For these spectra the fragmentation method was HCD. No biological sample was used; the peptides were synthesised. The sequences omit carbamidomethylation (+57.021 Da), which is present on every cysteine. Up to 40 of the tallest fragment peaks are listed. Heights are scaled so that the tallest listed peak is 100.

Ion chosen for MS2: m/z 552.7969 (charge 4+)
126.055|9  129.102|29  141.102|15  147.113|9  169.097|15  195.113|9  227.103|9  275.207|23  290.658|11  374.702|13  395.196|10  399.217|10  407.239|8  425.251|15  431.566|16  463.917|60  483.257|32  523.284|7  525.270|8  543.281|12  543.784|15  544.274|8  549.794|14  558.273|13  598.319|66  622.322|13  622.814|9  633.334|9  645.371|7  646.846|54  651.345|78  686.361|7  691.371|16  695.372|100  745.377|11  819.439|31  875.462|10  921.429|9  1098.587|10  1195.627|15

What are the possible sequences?
GAKPEPAPAPPPPGAKPEEDKK
Assignment confidence: secure

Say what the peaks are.
129.102  y1-H2O+
147.113  y1+
169.097  b4-NH3++
195.113  internal-PP
227.103  internal-PE
275.207  y2+
290.658  b6++
374.702  b8++
395.196  internal-PEPA
399.217  y11+++
431.566  y12+++
463.917  y13+++
483.257  b5+
549.794  y10++
598.319  y11++
633.334  b7-H2O+
646.846  y12++
651.345  b7+
686.361  y13-H2O++
695.372  y13++
745.377  y6+
819.439  b9+
1098.587  y10+
1195.627  y11+

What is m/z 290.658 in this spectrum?
Peak at m/z 290.658, assigned b6++: the first 6 residues (GAKPEP), charge 2+.

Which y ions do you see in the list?
y1, y2, y6, y10, y11, y12 and y13.

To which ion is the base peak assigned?
The peak at m/z 695.372 is the ion y13++, which here means the last 13 residues (PPPPGAKPEEDKK), charge 2+.

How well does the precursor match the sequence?
The calculated m/z equals 552.7969; accordingly, the error equals -0.1 ppm.